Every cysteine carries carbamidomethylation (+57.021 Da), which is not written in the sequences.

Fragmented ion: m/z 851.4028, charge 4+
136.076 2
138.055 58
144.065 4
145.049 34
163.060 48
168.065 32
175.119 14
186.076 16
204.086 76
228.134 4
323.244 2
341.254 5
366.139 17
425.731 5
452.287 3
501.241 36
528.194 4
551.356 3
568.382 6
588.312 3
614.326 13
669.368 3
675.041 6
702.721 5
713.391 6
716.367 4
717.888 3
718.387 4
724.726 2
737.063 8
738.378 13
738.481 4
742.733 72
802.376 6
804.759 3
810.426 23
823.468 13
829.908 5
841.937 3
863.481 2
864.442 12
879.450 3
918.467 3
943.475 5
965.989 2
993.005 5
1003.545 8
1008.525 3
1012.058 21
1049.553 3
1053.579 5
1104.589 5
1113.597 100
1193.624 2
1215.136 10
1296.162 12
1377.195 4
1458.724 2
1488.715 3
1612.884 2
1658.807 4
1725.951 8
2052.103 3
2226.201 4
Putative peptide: KLVQVGIYN[+1378.4757]GTHVIPNDR with an M+1 precursor
Posterior probability: 90%
Mods: an N-glycan of composition HexNAc2Hex6 on N9
Formula: C142H233N29O66
Calculated monoisotopic mass: 3400.5767 Da
Explained intensity: 73%
Bonds covered: 9 of 17
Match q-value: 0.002
Source protein: Glutamate receptor ionotropic, NMDA 1 (Grin1, P35438)
Organism: Mus musculus
Observed mass: 3401.582 Da (M+1 peak)
Ion assignments:
136.08: imm. Y
138.06: ox HexNAc fragment
144.07: ox HexNAc fragment
168.07: ox HexNAc-2H2O
175.12: y1+
186.08: ox HexNAc-H2O
204.09: ox HexNAc
228.13: internal VQ
323.24: b3-H2O+
341.25: b3+
366.14: ox HexHexNAc
425.73: y7++
452.29: b4-NH3+
501.24: y4+
528.19: ox Hex2HexNAc
551.36: b5-NH3+
568.38: b5+
614.33: y5+
675.04: Y0+++
713.39: y6+
738.48: b7+
742.73: Y1+++
810.43: Y2+++
841.94: y15++
864.44: Y3+++
918.47: Y4+++
1008.53: y9+
1012.06: Y0++
1113.60: Y1++
1215.14: Y2++
1296.16: Y3++
1377.20: Y4++
2226.20: Y1+

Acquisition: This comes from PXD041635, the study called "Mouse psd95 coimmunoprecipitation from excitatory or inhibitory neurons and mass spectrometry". organism=Mus musculus. The study identifies PSD95-associated proteins in excitatory versus inhibitory neurons of mouse brain. A Cre-dependent PSD95-GFP knock-in was expressed in CaMKII-positive excitatory or vGAT-positive inhibitory neurons, and PSD95 complexes were pulled down with a GFP nanobody for proteomic analysis. Experimental condition: genotype: PSD95-GFP knock-in, Cre in CaMKII excitatory neurons; neuron type: excitatory; extract: GFP nanobody pull-down of PSD95 complexes. Digestion was done with trypsin. Instrument: LTQ (fragmentation by HCD).